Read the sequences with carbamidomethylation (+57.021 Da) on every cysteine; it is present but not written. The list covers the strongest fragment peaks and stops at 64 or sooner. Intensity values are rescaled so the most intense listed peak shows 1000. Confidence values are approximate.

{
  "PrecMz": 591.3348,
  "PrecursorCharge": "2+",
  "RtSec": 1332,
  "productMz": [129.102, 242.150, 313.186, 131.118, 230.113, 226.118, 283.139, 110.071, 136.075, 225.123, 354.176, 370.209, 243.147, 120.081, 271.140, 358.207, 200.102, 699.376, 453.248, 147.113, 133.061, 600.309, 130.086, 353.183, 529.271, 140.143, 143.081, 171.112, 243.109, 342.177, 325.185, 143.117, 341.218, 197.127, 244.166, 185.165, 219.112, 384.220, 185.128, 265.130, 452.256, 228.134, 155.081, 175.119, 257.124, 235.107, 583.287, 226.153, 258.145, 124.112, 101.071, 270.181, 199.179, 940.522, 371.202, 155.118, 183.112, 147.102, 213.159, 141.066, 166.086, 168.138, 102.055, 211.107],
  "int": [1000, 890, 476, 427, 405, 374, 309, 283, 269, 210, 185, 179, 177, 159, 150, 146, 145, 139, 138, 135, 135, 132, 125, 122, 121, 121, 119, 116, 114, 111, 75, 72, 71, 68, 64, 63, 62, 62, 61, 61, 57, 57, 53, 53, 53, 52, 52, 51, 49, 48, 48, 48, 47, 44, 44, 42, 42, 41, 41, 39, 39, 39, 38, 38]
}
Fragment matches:
m/z 101.071: imm(Q)
m/z 133.061: y1
m/z 225.123: b2-NH3
m/z 228.134: internal VAG
m/z 230.113: y2
m/z 242.150: b2
m/z 243.109: internal AGN
m/z 270.181: internal AVV
m/z 271.140: internal QAA
m/z 313.186: b3
m/z 341.218: internal AAVV
m/z 342.177: internal VAGN
m/z 358.207: y3
m/z 370.209: internal QAAV
m/z 371.202: internal AGNK
m/z 384.220: b4
m/z 529.271: y5
m/z 583.287: y6-NH3
m/z 600.309: y6
m/z 699.376: y7
m/z 940.522: y10
Peptide call: IQAAVVAGNKPN (99%)
Modified residues: none | Elemental formula: C51H88N16O16 | Share of listed intensity explained: 40% | Cleavages seen: 9 of 11 | Measured neutral mass: 1180.655 Da

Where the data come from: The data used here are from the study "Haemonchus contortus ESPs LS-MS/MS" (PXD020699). Sample organism: Haemonchus contortus. The peptides result from digestion with trypsin. Spectra were recorded on Q Exactive using HCD fragmentation.